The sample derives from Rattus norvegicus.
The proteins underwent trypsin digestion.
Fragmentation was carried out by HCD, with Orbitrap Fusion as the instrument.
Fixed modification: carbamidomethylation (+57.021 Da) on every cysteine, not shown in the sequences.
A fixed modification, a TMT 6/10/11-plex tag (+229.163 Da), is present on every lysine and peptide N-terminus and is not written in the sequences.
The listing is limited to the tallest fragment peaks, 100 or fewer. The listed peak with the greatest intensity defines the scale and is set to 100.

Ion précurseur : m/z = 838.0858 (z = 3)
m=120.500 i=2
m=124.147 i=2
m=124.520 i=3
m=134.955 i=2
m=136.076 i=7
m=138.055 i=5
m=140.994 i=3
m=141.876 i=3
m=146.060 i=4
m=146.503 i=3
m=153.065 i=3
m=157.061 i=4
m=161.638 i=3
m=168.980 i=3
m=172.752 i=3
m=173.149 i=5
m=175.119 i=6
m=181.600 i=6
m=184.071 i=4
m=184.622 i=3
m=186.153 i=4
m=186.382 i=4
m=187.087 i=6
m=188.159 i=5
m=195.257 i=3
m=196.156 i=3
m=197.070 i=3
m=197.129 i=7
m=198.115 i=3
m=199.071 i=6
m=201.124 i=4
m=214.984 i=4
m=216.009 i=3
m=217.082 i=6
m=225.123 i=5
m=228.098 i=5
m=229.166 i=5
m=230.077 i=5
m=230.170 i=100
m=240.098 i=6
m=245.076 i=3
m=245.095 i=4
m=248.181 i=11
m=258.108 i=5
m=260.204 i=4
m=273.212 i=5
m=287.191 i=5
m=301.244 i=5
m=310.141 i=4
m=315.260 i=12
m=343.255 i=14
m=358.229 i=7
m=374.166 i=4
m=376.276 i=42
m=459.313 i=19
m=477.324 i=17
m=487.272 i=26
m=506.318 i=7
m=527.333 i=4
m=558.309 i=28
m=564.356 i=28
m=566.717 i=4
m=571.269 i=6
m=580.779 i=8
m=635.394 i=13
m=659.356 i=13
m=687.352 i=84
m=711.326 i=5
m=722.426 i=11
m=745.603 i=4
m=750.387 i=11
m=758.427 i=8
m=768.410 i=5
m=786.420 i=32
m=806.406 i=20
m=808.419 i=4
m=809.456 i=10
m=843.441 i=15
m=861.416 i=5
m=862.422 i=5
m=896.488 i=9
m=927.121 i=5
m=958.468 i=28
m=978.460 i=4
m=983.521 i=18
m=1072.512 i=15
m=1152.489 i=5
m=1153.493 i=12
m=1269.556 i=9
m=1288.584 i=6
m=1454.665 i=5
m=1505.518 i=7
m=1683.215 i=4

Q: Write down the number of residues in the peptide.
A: 21 amino acid residues.

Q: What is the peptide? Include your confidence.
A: GAEAEVGDNSEQLSSSSASTK 99%

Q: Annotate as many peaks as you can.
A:
internal SE-H2O: 199.07
internal LS: 201.12
internal SE: 217.08
internal DN: 230.08
whole tag: 230.17
internal EQ-H2O: 240.10
internal EQ: 258.11
b1+: 287.19
b2+: 358.23
y1+: 376.28
y2-H2O+: 459.31
y2+: 477.32
b3+: 487.27
b4+: 558.31
y3+: 564.36
y4+: 635.39
a5+: 659.36
b5+: 687.35
y5+: 722.43
a6+: 758.43
b6-H2O+: 768.41
b6+: 786.42
y6+: 809.46
b7+: 843.44
y7+: 896.49
b8+: 958.47
y8+: 983.52
b9+: 1072.51
b11+: 1288.58

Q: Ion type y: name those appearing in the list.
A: y1, y2, y3, y4, y5, y6, y7 and y8.